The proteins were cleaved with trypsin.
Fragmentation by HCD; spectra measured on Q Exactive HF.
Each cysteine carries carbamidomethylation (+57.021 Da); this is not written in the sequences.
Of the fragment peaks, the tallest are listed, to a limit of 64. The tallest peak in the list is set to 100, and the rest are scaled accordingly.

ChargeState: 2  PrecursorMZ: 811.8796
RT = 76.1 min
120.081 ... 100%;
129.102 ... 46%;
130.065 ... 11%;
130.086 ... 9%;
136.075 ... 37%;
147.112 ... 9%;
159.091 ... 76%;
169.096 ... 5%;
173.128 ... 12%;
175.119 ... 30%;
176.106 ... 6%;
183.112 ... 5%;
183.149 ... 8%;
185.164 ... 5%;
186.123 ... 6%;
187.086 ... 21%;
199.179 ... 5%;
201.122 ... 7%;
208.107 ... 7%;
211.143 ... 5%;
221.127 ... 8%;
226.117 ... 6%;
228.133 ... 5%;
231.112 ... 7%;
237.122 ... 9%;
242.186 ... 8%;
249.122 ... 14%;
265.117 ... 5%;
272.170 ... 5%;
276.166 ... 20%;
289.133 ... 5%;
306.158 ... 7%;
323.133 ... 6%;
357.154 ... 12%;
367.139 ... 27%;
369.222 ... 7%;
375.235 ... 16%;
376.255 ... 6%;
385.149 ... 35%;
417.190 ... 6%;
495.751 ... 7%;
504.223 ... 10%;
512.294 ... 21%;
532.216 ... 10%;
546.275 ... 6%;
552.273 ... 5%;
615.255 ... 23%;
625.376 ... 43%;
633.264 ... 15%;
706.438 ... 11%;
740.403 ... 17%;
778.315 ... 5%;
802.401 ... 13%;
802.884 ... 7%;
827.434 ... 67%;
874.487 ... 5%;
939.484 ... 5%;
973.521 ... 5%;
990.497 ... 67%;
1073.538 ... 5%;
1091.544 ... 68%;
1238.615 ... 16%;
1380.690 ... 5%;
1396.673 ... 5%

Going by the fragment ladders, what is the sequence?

Precursor neutral mass is 1621.745 Da (m/z 811.8796, charge state 2+).

y series, reading in from the C-terminus, initial value water plus a proton (19.018):
y1 175.119: +156.101 = R
y2 276.166: +101.047 = T
y3 375.235: +99.069 = V
y4 512.294: +137.059 = H
y5 625.376: +113.082 = L/I
y6 740.403: +115.027 = D
y7 827.434: +87.031 = S
y8 990.497: +163.063 = Y
y9 1091.544: +101.047 = T
y10 1238.615: +147.071 = F
Last y -> MH+ (whole peptide): 384.14 = unidentified residues

From the N-terminus, the b series, with one proton (1.007) as its origin:
b? 385.149: +384.142 = unidentified residues
b? 532.216: +147.067 = F
b? 633.264: +101.048 = T

These singly charged ions give only part of the sequence: {384.142}FTYSDLHVTR. Any L could be I.

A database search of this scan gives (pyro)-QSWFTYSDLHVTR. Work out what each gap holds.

384.142: (pyro)-QSW, 384.143 by calculation
The peptide's calculated mass is 1621.753 Da.

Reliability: 0.99
Annotation: immonium F (120.081), immonium Y (136.075), immonium W (159.091), int. VT-CO (173.128), y1 (175.119), int. VT-H2O (183.112), int. VT (201.122), int. FT-CO (221.127), int. FT-H2O (231.112), int. TY-CO (237.122), int. FT (249.122), int. TY (265.117), y2 (276.166), a3 (357.154), b3-H2O (367.139), y3 (375.235), b3 (385.149), y8++ (495.751), a4 (504.223), y4 (512.294), b4 (532.216), y9++ (546.275), b5-H2O (615.255), y5 (625.376), b5 (633.264), y6 (740.403), b6-H2O (778.315), y7 (827.434), y8 (990.497), y9-H2O (1073.538), y9 (1091.544), y10 (1238.615)